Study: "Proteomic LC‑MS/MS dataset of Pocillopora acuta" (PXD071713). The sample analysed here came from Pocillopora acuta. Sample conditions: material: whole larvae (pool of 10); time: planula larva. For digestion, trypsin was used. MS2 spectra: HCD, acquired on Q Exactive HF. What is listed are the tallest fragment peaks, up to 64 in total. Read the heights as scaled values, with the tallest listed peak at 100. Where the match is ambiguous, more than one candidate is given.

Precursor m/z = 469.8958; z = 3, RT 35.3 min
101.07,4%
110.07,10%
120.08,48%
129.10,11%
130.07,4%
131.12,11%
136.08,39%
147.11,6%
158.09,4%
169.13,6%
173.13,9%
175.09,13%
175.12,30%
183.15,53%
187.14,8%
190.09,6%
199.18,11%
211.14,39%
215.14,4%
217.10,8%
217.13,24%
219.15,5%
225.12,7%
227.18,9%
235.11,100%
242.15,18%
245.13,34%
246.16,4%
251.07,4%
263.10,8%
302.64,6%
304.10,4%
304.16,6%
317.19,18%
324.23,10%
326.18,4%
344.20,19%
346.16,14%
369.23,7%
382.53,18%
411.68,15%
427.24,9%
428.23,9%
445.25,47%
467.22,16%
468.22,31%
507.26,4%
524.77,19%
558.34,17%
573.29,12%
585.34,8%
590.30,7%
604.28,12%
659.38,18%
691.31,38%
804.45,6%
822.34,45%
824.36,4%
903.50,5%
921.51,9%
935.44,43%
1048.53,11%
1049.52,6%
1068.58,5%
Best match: DFPLLMSHYER
Confidence: secure
Modified residues: none; Molecular formula: C64H94N16O18S; Precursor error: +0.2 ppm; Bond coverage: 9 of 10; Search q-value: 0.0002; Measured neutral mass: 1406.666 Da; Residues whose order the peaks leave open: D1-F2
Assignments: 110.07 [Imm-H], 120.08 [Imm-F], 136.08 [Imm-Y], 158.09 [y1-NH3], 175.12 [y1], 183.15 [PL-CO internal], 199.18 [LL-CO internal], 211.14 [PL internal], 217.13 [FP-CO internal], 227.18 [LL internal], 235.11 [a2], 245.13 [FP internal], 263.10 [b2], 302.64 [y4 2+], 304.16 [y2], 324.23 [PLL internal], 346.16 [y5 2+], 382.53 [y9 3+], 411.68 [y6 2+], 467.22 [y3], 468.22 [y7 2+], 524.77 [y8 2+], 573.29 [y9 2+], 604.28 [y4], 691.31 [y5], 935.44 [y7], 1048.53 [y8]
Another precursor seems to contribute: IQPFVYTIQAAR, charge 3, m/z 469.60; its peaks: 242.15 [b2], 246.16 [y2], 317.19 [y3], 445.25 [y4], 558.34 [y5], 585.34 [b5], 659.38 [y6], 921.51 [y8], 1068.58 [y9]